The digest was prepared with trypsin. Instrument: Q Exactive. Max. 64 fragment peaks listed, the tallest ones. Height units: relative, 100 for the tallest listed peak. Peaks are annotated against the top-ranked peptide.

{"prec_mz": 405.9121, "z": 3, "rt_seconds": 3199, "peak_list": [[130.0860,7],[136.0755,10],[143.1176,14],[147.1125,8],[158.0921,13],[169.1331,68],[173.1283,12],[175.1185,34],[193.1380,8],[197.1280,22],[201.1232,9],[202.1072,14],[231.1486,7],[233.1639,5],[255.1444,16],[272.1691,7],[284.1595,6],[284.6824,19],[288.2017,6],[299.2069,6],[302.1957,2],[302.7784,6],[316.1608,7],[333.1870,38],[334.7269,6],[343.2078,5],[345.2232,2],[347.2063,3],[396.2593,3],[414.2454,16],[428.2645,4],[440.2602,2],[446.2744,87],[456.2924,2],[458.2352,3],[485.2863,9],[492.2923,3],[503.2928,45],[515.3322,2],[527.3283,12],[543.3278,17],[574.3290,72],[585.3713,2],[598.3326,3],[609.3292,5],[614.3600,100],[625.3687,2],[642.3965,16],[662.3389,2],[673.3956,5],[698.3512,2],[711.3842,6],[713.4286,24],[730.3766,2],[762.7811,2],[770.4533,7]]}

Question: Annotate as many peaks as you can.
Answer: y1-NH3 at 158.09 | internal PV-CO at 169.13 | y1 at 175.12 | internal PV at 197.13 | b5²⁺ at 272.17 | b3 at 299.21 | y3-NH3 at 316.16 | y3 at 333.19 | b4-H2O at 428.26 | b4 at 446.27 | y5-H2O at 485.29 | y5 at 503.29 | a5 at 515.33 | b5 at 543.33 | y6 at 574.33 | b6-NH3 at 625.37 | b6 at 642.40 | y7 at 673.40 | b7 at 713.43 | b8 at 770.45

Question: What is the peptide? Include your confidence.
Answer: KAVFPVAGLGTR (confidence 0.99)

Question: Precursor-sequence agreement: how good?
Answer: The mass error is +0.8 ppm, as the calculated m/z is 405.9118.

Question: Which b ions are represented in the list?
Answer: b3, b4, b5, b6, b7 and b8.

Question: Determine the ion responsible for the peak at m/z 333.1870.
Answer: m/z 333.1870 is identified as y3, representing the last 3 residues (GTR), charge 1+.